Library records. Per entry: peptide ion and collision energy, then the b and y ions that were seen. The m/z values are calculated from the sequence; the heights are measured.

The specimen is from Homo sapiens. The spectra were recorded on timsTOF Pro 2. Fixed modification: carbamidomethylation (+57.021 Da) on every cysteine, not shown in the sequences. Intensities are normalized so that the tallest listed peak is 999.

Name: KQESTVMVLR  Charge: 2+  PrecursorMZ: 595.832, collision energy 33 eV
288.2030 | 333 [y2+]
386.2034 | 412 [b3+]
387.2714 | 634 [y3+]
518.3119 | 824 [y4+]
574.2831 | 523 [b5+]
617.3803 | 159 [y5+]
718.4280 | 999 [y6+]
804.3920 | 159 [b7+]
805.4600 | 745 [y7+]
934.5026 | 793 [y8+]
1062.5612 | 777 [y9+]

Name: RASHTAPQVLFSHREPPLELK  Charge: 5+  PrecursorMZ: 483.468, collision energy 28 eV
228.1455 | 77 [b2+]
260.1969 | 661 [y2+]
277.1457 | 415 [b5++]
312.6642 | 471 [b6++]
315.1775 | 70 [b3+]
361.1906 | 338 [b7++]
425.2199 | 647 [b8++]
452.2365 | 500 [b4+]
474.7541 | 204 [b9++]
502.3235 | 70 [y4+]
553.2841 | 183 [b5+]
559.8195 | 633 [y9++]
599.3763 | 394 [y5+]
603.3355 | 943 [y10++]
604.8304 | 802 [b11++]
624.3212 | 999 [b6+]
676.8697 | 295 [y11++]
696.4291 | 317 [y6+]
721.3740 | 197 [b7+]
733.4117 | 274 [y12++]
849.4326 | 70 [b8+]
859.4477 | 239 [b15++]
948.5010 | 281 [b9+]
981.5728 | 162 [y8+]
1118.6317 | 70 [y9+]
1208.6534 | 345 [b11+]
1465.8162 | 148 [y12+]

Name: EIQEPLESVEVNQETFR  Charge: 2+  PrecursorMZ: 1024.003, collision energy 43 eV
322.1874 | 394 [y2+]
371.1925 | 408 [b3+]
423.2350 | 367 [y3+]
500.2351 | 544 [b4+]
552.2776 | 313 [y4+]
597.2878 | 999 [b5+]
680.3362 | 347 [y5+]
710.3719 | 476 [b6+]
794.3792 | 224 [y6+]
839.4146 | 68 [b7+]
893.4476 | 170 [y7+]
926.4465 | 299 [b8+]
1022.4902 | 150 [y8+]
1025.5150 | 143 [b9+]
1121.5586 | 326 [y9+]
1154.5576 | 184 [b10+]
1208.5906 | 238 [y10+]
1253.6260 | 75 [b11+]
1337.6332 | 482 [y11+]
1450.7173 | 88 [y12+]
1495.7275 | 68 [b13+]
1547.7700 | 204 [y13+]
1676.8126 | 224 [y14+]

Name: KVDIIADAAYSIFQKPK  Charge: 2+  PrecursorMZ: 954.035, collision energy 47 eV
244.1656 | 412 [y2+]
343.1976 | 175 [b3+]
372.2605 | 535 [y3+]
456.2816 | 876 [b4+]
500.3191 | 88 [y4+]
569.3657 | 999 [b5+]
640.4028 | 105 [b6+]
647.3875 | 394 [y5+]
755.4298 | 447 [b7+]
760.4716 | 88 [y6+]
826.4669 | 517 [b8+]
847.5036 | 289 [y7+]
897.5040 | 386 [b9+]
1010.5670 | 88 [y8+]
1060.5674 | 105 [b10+]
1081.6040 | 298 [y9+]
1147.5994 | 202 [b11+]
1152.6411 | 500 [y10+]
1260.6835 | 193 [b12+]
1267.6681 | 210 [y11+]
1338.7052 | 403 [y12+]
1451.7893 | 88 [y13+]
1535.8104 | 412 [b14+]
1663.9054 | 473 [b15+]
1679.9003 | 88 [y15+]

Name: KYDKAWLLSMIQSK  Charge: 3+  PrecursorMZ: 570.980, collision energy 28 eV
362.2034 | 457 [y3+]
453.2476 | 814 [b7++]
475.2875 | 442 [y4+]
509.7896 | 528 [b8++]
535.2875 | 771 [b4+]
606.3246 | 143 [b5+]
606.3279 | 328 [y5+]
652.8734 | 571 [y11++]
693.3600 | 585 [y6+]
739.3972 | 328 [b12++]
792.4039 | 999 [b6+]
806.4440 | 557 [y7+]
905.4880 | 671 [b7+]
919.5281 | 928 [y8+]
1105.6040 | 314 [b9+]
1176.6445 | 385 [y10+]

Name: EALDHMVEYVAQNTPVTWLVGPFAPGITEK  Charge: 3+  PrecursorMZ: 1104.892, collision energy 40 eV
276.1554 | 155 [y2+]
377.2031 | 330 [y3+]
480.2635 | 422 [y9++]
566.2569 | 268 [b5+]
644.3614 | 731 [y6+]
693.8215 | 474 [b12++]
707.8901 | 340 [y13++]
715.3985 | 721 [y7+]
796.3658 | 103 [b7+]
801.3669 | 227 [b14++]
856.4745 | 340 [y16++]
899.4274 | 979 [b16++]
906.9984 | 422 [y17++]
925.4084 | 371 [b8+]
949.9513 | 474 [b17++]
959.5197 | 639 [y9+]
1016.5411 | 834 [y10+]
1042.9910 | 103 [b18++]
1088.4717 | 103 [b9+]
1099.5330 | 474 [b19++]
1115.6095 | 103 [y11+]
1149.0671 | 999 [b20++]
1177.5779 | 371 [b21++]
1187.5402 | 288 [b10+]
1228.6936 | 340 [y12+]
1258.5773 | 536 [b11+]
1335.1571 | 124 [b24++]
1386.6359 | 103 [b12+]
1412.1942 | 525 [b26++]
1414.7729 | 525 [y13+]
1468.7362 | 103 [b27++]

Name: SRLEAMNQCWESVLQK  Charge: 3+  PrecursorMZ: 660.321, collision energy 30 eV
275.1714 | 171 [y2+]
344.6760 | 341 [b6++]
357.2245 | 962 [b3+]
388.2554 | 305 [y3+]
401.6974 | 560 [b7++]
486.2671 | 353 [b4+]
487.3239 | 146 [y4+]
545.7421 | 207 [b9++]
557.3042 | 280 [b5+]
574.3559 | 950 [y5+]
646.3086 | 609 [y10++]
688.3447 | 767 [b6+]
703.3985 | 999 [y6+]
802.3876 | 305 [b7+]
889.4778 | 865 [y7+]
930.4462 | 695 [b8+]
1049.5084 | 646 [y8+]
1090.4768 | 609 [b9+]

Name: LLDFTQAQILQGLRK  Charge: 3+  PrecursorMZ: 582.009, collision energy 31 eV
303.2139 | 415 [y2+]
342.2024 | 148 [b3+]
416.2980 | 338 [y3+]
473.3195 | 359 [y4+]
513.8246 | 162 [y9++]
577.8538 | 295 [y10++]
601.3780 | 84 [y5+]
628.3777 | 591 [y11++]
701.9119 | 232 [y12++]
714.4621 | 718 [y6+]
759.4254 | 253 [y13++]
815.9674 | 155 [y14++]
827.5461 | 352 [y7+]
917.4727 | 260 [b8+]
955.6047 | 999 [y8+]
1026.6418 | 162 [y9+]
1255.7480 | 239 [y11+]